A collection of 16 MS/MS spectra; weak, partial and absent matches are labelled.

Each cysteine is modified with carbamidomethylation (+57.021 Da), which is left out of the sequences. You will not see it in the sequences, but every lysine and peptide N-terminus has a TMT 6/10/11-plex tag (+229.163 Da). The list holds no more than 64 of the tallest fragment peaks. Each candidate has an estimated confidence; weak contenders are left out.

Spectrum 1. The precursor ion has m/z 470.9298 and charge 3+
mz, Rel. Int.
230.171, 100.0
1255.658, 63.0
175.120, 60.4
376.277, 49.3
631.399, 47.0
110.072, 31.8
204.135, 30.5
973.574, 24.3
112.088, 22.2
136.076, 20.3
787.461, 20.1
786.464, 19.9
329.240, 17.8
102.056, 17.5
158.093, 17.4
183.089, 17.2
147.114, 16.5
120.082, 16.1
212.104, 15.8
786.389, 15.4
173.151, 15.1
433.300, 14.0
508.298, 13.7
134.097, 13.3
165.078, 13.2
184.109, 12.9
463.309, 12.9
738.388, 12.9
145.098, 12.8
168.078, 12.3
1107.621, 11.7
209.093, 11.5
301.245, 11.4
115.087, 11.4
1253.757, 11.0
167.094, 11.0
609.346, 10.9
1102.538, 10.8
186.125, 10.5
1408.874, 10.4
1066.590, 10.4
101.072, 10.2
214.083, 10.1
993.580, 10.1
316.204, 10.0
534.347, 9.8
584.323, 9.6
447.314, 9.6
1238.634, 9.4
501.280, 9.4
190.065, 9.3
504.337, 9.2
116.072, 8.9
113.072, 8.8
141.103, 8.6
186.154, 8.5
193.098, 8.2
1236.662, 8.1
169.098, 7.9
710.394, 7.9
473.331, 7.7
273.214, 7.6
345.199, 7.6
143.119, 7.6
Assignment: DKYGANER
Confidence in the match: tentative, 40%
Lower-ranked matches: none of these (tentative, 60%)
Annotated peaks: 175.120 -> y1, 1066.590 -> y7, 345.199 -> b1, 993.580 -> b5, 1107.621 -> b6, 1236.662 -> b7, 158.093 -> y1-NH3, 102.056 -> E immonium, 112.088 -> R-NH3 immonium, 136.076 -> Y immonium, 230.171 -> whole tag

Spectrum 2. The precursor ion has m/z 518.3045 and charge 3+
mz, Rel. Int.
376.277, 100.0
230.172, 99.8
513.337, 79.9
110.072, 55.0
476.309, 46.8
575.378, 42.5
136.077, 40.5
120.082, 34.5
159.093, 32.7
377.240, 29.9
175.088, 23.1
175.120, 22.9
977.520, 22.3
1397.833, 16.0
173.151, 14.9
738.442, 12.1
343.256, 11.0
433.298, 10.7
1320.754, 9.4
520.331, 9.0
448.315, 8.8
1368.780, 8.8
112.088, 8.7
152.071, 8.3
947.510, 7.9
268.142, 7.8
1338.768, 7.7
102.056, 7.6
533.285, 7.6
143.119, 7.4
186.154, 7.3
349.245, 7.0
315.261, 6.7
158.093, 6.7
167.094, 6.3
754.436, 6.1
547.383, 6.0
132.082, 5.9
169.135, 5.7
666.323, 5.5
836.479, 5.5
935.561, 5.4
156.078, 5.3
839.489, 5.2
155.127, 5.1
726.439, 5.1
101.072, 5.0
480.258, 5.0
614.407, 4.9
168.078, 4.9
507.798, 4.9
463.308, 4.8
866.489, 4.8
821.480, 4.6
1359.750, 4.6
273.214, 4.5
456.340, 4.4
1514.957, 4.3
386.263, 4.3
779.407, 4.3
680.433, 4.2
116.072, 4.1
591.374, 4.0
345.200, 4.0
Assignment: unknown

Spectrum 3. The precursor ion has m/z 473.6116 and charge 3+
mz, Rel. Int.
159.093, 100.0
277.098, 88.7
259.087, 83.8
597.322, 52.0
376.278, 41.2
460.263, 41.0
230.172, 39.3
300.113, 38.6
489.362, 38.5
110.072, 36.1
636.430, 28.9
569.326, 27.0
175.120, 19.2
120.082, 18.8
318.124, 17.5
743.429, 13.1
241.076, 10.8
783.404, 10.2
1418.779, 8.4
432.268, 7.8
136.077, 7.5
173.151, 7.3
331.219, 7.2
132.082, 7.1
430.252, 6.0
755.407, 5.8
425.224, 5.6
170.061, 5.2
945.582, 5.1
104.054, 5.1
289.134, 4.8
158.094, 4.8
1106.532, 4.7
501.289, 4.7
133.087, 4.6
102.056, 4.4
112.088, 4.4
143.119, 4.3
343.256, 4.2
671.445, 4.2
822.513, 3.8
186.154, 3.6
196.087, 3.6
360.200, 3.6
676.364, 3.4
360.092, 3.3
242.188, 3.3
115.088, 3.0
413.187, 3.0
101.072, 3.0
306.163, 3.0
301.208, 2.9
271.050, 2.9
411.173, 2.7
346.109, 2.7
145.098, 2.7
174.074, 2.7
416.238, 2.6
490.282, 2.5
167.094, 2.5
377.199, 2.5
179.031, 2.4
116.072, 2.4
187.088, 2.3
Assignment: TEHWFLK
Confidence in the match: good, 90%
Lower-ranked matches: none found
Chemical formula: C63[13C]8H105N13[15N]2O15
Calculated mass: 1417.8124 Da
Mass error: +0.4 ppm
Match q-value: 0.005
Protein: Amino-acid acetyltransferase (argAB, Q0K982)
Location: 450-456
Annotated peaks: 376.278 -> y1, 489.362 -> y2, 636.430 -> y3, 822.513 -> y4, 331.219 -> b1, 460.263 -> b2, 597.322 -> b3, 783.404 -> b4, 432.268 -> a2, 569.326 -> a3, 755.407 -> a4, 102.056 -> E immonium, 110.072 -> H immonium, 120.082 -> F immonium, 159.093 -> W immonium, 230.172 -> whole tag

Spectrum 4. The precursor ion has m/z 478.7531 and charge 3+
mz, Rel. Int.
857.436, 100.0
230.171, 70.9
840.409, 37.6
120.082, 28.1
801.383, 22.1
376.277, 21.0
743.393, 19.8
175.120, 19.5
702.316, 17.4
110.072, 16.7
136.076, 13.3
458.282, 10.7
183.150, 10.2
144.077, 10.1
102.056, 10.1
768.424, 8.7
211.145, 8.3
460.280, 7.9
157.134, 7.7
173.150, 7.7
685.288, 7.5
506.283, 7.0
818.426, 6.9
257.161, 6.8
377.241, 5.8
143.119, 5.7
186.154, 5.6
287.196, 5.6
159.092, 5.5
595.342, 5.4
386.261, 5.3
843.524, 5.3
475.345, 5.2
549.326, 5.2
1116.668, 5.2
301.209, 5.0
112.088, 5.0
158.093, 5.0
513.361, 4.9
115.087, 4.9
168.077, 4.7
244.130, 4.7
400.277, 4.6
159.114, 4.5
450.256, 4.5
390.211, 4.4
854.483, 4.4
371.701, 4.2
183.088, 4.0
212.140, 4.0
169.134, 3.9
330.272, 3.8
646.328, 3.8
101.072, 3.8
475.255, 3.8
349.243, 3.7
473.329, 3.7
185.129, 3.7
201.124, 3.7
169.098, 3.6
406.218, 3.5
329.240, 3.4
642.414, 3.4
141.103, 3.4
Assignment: not identified

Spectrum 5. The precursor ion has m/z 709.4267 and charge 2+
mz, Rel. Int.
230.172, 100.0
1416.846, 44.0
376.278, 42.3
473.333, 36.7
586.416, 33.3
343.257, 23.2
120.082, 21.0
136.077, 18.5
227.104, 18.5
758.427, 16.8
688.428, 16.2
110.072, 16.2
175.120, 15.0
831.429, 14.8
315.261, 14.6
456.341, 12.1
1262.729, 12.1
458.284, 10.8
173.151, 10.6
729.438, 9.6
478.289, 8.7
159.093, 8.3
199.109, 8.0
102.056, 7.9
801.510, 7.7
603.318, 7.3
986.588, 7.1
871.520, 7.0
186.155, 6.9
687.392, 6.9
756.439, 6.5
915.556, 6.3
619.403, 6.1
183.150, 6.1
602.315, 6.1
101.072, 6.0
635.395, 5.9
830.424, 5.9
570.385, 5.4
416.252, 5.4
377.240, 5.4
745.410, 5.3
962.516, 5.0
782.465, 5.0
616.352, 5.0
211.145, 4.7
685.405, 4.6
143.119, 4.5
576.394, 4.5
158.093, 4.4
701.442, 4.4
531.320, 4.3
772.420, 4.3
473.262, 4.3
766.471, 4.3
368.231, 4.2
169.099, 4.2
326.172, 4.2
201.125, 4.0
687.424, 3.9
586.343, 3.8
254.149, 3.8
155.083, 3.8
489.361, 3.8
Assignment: none found

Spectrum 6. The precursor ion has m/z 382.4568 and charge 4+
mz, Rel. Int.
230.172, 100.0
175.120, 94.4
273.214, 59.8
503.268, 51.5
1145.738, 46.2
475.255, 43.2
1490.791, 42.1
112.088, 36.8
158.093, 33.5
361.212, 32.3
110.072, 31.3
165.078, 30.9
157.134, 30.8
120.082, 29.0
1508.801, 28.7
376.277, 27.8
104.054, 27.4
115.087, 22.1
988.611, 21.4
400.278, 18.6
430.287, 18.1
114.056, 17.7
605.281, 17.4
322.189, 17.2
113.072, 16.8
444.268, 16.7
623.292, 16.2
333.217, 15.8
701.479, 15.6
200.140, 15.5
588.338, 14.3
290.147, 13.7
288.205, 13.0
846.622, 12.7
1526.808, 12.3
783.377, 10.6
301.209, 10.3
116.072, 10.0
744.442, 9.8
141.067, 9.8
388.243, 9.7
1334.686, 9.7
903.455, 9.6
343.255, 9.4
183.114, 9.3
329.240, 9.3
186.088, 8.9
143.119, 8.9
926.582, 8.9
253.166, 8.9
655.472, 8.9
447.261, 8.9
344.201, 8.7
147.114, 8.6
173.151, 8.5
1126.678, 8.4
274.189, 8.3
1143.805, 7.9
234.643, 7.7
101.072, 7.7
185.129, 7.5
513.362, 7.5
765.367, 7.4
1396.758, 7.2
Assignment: unassigned

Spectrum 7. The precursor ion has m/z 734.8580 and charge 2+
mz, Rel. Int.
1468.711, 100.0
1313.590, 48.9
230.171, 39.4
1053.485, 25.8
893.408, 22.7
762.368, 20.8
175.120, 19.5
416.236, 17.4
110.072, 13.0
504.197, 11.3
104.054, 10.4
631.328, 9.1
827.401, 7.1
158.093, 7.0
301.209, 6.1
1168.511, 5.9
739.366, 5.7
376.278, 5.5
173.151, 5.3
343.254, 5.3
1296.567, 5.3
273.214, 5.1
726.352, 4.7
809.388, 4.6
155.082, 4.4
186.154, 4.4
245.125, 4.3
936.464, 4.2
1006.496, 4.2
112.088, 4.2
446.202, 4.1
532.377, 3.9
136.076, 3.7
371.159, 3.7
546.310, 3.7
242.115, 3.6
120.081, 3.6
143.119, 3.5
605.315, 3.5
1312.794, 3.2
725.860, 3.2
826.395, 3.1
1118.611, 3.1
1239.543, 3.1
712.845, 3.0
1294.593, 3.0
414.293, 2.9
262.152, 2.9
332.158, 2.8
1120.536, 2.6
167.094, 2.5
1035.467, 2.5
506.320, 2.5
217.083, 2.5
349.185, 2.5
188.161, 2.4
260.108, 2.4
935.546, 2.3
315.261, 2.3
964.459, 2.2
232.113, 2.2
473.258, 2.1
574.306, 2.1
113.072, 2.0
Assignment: unassigned

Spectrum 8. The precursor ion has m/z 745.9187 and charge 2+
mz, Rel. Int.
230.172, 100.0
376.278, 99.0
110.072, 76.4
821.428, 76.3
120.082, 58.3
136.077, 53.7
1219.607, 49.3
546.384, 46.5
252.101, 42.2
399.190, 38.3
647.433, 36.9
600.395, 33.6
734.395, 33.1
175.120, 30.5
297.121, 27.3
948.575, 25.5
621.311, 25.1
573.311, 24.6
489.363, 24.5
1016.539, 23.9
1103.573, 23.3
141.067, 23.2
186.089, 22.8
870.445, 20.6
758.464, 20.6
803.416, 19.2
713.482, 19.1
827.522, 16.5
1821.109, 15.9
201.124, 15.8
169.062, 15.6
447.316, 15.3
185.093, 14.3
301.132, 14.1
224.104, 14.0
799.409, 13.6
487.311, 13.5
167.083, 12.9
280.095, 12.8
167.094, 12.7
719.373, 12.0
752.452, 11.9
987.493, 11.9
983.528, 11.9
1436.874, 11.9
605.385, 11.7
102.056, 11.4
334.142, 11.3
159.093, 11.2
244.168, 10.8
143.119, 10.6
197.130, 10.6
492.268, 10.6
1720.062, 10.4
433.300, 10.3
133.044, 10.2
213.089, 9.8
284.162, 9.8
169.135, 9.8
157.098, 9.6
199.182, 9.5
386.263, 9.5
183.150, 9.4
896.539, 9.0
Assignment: no reliable match

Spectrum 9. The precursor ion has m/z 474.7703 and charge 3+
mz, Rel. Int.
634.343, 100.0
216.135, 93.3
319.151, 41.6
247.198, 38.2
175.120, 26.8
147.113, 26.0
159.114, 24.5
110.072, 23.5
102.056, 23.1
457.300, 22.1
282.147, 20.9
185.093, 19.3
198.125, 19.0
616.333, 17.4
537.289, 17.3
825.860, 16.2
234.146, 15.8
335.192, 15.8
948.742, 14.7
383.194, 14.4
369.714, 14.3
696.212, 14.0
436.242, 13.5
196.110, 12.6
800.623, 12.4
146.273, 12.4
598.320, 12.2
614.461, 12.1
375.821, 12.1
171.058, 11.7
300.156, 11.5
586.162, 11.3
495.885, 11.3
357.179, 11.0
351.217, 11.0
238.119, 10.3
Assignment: not identified

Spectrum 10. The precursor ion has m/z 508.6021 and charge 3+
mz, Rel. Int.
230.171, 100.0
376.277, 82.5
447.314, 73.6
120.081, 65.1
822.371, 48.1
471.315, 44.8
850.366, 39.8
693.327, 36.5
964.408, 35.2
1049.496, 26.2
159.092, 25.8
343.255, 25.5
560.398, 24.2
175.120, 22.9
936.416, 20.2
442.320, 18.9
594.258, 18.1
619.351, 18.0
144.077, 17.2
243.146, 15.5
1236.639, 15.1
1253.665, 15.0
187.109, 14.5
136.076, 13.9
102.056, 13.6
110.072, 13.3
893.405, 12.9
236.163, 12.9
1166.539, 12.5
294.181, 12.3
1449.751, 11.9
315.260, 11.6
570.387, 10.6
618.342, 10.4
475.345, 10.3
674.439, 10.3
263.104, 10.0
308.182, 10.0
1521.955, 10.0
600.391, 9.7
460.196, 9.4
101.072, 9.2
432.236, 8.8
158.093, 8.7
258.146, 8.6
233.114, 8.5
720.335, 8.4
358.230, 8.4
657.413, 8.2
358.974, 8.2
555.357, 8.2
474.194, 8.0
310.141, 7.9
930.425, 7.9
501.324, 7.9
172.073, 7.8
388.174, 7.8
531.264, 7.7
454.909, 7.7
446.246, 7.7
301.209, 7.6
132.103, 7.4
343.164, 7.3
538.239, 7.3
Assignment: no peptide assigned

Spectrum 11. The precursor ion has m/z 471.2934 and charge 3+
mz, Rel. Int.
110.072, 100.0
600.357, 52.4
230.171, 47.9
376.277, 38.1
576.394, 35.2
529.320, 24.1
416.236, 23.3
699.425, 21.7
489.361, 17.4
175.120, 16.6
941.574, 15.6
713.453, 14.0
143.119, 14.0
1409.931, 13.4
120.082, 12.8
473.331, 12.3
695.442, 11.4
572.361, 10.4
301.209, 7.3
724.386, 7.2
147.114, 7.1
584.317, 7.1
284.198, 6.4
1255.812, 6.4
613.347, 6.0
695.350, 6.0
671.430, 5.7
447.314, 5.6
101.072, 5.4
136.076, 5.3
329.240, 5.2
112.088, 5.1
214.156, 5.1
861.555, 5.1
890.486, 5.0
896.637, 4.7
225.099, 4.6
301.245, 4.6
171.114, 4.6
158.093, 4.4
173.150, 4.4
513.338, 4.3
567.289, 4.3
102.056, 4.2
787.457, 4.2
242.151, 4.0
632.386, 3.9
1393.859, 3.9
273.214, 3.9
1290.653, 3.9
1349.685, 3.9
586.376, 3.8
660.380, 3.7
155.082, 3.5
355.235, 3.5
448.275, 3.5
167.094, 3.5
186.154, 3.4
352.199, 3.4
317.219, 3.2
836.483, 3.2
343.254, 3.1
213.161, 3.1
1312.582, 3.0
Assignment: ADLAVHSLK
Confidence in the match: firm, 99%
Lower-ranked matches: none found
Chemical formula: C58[13C]8H112N14[15N]2O17
Calculated mass: 1410.8600 Da
Mass error: -1.2 ppm
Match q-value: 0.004
Protein: Porphobilinogen deaminase (hemC, Q0K7M5)
Location: 90-98
Annotated peaks: 376.277 -> y1, 489.361 -> y2, 576.394 -> y3, 713.453 -> y4, 301.209 -> b1, 416.236 -> b2, 529.320 -> b3, 600.357 -> b4, 699.425 -> b5, 836.483 -> b6, 695.442 -> y4-H2O, 273.214 -> a1, 572.361 -> a4, 671.430 -> a5, 143.119 -> internal-AV-CO, 171.114 -> internal-AV, 225.099 -> internal-HS, 284.198 -> internal-LAV, 110.072 -> H immonium, 230.171 -> whole tag

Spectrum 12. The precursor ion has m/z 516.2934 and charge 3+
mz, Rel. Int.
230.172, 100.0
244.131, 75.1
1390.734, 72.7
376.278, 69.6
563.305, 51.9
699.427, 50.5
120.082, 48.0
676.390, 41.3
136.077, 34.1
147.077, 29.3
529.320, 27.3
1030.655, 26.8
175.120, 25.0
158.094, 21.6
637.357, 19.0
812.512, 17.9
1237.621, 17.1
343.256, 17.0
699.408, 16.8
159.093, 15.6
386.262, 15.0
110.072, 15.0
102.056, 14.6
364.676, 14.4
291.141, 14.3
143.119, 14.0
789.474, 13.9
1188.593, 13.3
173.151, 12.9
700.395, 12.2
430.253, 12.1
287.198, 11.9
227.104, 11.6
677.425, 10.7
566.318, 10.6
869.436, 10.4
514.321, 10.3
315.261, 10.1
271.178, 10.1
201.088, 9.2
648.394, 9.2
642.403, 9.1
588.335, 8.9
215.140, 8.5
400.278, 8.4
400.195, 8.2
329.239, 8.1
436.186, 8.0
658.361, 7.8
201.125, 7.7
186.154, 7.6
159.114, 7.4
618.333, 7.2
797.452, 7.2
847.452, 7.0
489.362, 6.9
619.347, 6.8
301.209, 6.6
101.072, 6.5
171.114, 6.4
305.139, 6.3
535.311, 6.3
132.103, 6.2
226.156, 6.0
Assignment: no reliable match

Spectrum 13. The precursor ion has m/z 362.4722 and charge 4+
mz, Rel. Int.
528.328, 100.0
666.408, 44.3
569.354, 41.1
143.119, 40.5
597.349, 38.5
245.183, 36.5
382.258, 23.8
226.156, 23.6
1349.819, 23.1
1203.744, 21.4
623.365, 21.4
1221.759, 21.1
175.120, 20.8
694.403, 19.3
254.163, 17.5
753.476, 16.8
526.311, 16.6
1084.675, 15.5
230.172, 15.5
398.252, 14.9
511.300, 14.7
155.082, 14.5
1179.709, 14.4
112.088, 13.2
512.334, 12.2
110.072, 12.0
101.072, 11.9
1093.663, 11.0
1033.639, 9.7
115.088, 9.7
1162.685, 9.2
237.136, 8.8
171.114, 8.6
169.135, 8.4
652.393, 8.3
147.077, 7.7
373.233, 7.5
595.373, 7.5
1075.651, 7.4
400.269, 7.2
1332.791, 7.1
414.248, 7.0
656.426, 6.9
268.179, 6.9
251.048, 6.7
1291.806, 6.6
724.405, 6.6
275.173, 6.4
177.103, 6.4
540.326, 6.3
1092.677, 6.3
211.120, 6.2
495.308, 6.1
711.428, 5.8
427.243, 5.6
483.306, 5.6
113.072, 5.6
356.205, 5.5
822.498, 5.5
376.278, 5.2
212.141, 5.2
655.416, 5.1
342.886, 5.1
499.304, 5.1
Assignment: none found

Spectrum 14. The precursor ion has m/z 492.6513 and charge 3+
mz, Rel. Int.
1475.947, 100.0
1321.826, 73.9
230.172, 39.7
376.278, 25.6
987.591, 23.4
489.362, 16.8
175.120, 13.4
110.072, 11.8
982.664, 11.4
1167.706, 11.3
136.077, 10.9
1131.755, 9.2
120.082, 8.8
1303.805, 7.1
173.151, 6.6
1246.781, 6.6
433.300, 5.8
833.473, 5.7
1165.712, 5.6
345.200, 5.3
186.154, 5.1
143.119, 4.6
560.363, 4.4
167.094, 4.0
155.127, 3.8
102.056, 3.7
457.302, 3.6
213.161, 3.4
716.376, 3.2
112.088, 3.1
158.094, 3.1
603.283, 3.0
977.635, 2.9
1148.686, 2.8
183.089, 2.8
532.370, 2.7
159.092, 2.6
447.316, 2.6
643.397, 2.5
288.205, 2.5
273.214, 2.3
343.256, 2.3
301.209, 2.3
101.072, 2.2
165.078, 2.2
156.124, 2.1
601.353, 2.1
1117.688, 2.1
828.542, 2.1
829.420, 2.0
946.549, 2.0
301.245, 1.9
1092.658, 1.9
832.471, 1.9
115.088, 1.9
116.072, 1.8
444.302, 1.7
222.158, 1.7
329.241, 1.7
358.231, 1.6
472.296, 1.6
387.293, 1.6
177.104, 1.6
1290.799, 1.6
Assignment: DGKLDIK
Confidence in the match: speculative, 30%
Lower-ranked matches: none of these (fair, 70%)
Annotated peaks: 376.278 -> y1, 489.362 -> y2, 1131.755 -> y6, 345.200 -> b1, 987.591 -> b5, 1475.947 -> p, 230.172 -> whole tag

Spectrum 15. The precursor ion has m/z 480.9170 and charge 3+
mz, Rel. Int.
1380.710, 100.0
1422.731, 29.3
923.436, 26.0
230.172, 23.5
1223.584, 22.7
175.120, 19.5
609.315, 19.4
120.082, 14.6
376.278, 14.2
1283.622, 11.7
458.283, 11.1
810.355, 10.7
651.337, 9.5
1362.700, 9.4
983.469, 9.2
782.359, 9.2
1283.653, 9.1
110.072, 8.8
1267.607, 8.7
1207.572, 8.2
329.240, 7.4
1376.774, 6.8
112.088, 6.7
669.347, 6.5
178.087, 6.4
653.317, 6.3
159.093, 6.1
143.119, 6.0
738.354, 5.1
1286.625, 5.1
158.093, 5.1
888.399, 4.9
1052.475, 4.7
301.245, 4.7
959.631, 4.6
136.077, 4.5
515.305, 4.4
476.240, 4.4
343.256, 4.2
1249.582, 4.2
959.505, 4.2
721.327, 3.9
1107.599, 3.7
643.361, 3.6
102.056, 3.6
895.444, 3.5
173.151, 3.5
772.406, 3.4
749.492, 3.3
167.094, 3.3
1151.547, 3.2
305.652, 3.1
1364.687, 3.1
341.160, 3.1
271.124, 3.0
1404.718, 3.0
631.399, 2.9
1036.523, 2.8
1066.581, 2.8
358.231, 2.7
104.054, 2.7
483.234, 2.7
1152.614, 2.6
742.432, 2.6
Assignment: no peptide assigned

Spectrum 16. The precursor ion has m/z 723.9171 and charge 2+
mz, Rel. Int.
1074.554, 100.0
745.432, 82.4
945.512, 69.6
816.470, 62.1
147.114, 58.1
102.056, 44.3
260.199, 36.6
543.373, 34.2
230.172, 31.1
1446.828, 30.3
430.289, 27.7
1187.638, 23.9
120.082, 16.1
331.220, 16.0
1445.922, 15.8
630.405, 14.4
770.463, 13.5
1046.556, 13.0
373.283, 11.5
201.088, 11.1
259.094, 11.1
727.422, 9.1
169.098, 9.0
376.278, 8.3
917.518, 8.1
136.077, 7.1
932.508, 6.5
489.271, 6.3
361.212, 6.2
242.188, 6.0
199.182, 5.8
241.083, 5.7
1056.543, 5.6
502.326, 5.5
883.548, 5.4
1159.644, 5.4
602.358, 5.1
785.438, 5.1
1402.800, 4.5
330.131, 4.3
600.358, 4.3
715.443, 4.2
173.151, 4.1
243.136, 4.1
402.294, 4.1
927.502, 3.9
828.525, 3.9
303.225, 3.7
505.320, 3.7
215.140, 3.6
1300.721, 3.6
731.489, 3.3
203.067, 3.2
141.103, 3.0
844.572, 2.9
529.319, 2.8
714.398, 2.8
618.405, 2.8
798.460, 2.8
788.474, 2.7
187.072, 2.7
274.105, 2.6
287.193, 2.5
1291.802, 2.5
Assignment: unidentified

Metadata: The sample is from Cupriavidus necator H16. Cleavage enzyme: trypsin. Instrument of acquisition: Q Exactive. Multiply charged fragments may be listed at their singly charged m/z, since the data were charge-deconvoluted.